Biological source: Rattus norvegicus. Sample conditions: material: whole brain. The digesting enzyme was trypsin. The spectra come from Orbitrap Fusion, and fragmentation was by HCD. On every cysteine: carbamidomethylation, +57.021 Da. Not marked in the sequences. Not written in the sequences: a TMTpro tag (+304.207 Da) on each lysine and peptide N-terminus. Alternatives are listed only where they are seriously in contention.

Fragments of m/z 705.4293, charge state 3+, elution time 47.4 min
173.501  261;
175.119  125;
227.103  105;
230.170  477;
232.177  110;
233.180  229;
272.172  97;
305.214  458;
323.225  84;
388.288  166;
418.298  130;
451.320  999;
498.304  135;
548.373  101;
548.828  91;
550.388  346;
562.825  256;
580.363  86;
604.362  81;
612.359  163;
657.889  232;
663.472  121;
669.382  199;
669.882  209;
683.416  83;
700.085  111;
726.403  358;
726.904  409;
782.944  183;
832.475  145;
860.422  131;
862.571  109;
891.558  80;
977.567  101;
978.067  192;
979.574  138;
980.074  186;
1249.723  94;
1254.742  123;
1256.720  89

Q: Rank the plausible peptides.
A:
#1 KEEEVNNLVK (confidence 90%)

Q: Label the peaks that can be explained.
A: 451.320 (y1); 550.388 (y2); 663.472 (y3); 891.558 (y5); 498.304 (b3++); 562.825 (b4++); 612.359 (b5++); 669.382 (b6++); 726.403 (b7++); 782.944 (b8++); 832.475 (b9++); 305.214 (tag ion); 669.882 (b6++ isotope); 726.904 (b7++ isotope)

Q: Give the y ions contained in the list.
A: y1, y2, y3 and y5.

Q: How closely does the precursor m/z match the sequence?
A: The expected m/z is 705.4261, making the error +4.5 ppm.

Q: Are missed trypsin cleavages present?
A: Missed cleavage count: 1; located after K1.